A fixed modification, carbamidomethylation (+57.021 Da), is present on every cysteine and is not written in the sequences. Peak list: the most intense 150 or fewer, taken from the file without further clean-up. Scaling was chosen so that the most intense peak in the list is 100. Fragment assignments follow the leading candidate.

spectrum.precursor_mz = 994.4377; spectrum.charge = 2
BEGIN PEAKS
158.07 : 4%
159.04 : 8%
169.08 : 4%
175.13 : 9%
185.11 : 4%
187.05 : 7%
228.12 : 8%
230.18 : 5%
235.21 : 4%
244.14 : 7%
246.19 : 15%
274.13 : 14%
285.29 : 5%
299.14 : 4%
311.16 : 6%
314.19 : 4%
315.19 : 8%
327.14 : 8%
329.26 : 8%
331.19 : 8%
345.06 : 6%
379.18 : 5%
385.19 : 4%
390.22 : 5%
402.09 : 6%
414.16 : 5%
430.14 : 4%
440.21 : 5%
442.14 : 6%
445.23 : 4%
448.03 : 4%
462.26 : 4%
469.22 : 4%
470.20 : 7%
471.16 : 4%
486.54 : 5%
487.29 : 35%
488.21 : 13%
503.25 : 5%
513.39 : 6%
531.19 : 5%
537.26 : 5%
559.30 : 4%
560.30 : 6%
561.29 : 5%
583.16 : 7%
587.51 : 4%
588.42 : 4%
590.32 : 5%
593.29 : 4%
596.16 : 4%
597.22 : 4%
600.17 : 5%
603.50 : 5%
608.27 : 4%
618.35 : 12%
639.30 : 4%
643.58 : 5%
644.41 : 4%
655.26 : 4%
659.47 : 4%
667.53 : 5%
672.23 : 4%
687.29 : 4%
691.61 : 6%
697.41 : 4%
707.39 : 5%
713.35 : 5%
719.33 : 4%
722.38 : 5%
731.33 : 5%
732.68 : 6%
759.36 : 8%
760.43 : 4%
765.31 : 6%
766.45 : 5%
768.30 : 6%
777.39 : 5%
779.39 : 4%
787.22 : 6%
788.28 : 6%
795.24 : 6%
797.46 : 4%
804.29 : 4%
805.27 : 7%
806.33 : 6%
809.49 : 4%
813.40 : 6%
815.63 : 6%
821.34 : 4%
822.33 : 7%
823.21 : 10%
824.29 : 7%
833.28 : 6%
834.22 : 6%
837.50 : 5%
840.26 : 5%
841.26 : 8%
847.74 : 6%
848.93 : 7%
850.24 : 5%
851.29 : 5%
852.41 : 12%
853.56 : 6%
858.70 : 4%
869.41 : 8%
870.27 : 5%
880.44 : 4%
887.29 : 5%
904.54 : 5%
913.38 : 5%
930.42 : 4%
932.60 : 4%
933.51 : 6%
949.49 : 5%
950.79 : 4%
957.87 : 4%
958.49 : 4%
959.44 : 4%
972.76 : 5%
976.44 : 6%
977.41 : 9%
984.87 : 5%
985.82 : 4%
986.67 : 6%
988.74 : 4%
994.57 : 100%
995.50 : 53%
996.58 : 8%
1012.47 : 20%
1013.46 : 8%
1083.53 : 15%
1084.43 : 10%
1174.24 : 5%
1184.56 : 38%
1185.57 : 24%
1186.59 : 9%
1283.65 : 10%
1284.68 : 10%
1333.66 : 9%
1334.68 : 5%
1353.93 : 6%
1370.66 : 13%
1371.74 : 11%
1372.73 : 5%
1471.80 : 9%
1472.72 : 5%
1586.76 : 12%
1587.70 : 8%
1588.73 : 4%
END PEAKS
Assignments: y1+ = 175.13, y3+ = 390.22, y4+ = 487.29, y5+ = 618.35, y7+ = 852.41, y8+ = 1012.47, y9+ = 1083.53, y10+ = 1184.56, y11+ = 1283.65, y12+ = 1370.66, y13+ = 1471.80, y14+ = 1586.76, b2+ = 274.13, b9+ = 976.44, b3-NH3+ = 385.19, b6-H2O+ = 687.29, b9-H2O+ = 958.49, a2+ = 246.19, a5+ = 590.32, W immonium = 159.04, y4+ isotope = 488.21, y7+ isotope = 853.56, y8+ isotope = 1013.46, y9+ isotope = 1084.43, y10+ isotope = 1185.57, y11+ isotope = 1284.68, y12+ isotope = 1371.74, y13+ isotope = 1472.72, y14+ isotope = 1587.70
Possible sequences:
1) SWQDTSVTACSFMPSQR (almost certain)
Modified residues: only the fixed ones | Molecular formula: C83H126N24O29S2 | Precursor error: +2.2 ppm | From protein: Piwi-like protein 1 (Tb10.70.5520, Q38C22) | Protein positions: 617-633 | Organism: Trypanosoma brucei | Observed mass: 1986.861 Da | Order taken from the database: S1-W2, S11-F12, S15-Q16

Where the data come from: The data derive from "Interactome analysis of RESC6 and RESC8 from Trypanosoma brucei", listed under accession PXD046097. The analysed material came from Trypanosoma brucei. Experimental condition: strain: procyclic form 29-13; material: mitochondrial extract; extract: streptavidin pulldown of biotinylated proteins; genotype: RESC6-TurboID, RESC14 RNAi. The proteins had been digested by trypsin. Tandem mass spectra were obtained on Orbitrap Fusion Lumos by means of HCD fragmentation. MS2 resolution: low (0.5 m/z tolerance).